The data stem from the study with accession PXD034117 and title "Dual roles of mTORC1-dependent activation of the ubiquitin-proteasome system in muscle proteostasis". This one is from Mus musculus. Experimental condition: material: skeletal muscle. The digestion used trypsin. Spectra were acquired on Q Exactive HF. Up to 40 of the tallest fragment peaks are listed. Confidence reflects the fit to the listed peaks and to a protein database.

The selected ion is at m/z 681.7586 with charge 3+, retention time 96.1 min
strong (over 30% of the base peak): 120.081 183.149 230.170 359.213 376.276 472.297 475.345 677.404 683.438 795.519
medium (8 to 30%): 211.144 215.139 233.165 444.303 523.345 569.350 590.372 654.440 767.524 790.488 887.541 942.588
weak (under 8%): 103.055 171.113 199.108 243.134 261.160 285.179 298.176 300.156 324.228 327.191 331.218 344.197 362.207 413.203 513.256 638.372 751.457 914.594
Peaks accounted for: 376.276 (y1), 475.345 (y2), 590.372 (y3), 677.404 (y4), 790.488 (y5), 887.541 (y6), 359.213 (b1), 472.297 (b2), 569.350 (b3), 795.519 (b5), 942.588 (b6), 331.218 (a1), 444.303 (a2), 767.524 (a5), 914.594 (a6), 171.113 (internal TP-28), 183.149 (internal LP-28), 199.108 (internal TP), 211.144 (internal LP), 215.139 (internal IT), 233.165 (internal IF-28), 261.160 (internal IF), 298.176 (internal PLS), 324.228 (internal LPL), 344.197 (internal FIT-18), 362.207 (internal FIT), 413.203 (internal PLSD), 120.081 (F immonium), 230.170 (cleaved tag)
Shortlist:
1. (tmt)-ELPLIFITPLSDVK(tmt) [0.99]
Formula: C92[13C]8H165N17[15N]2O25
Bonds covered: 11 of 13
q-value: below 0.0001
Order taken from the database: I7-T8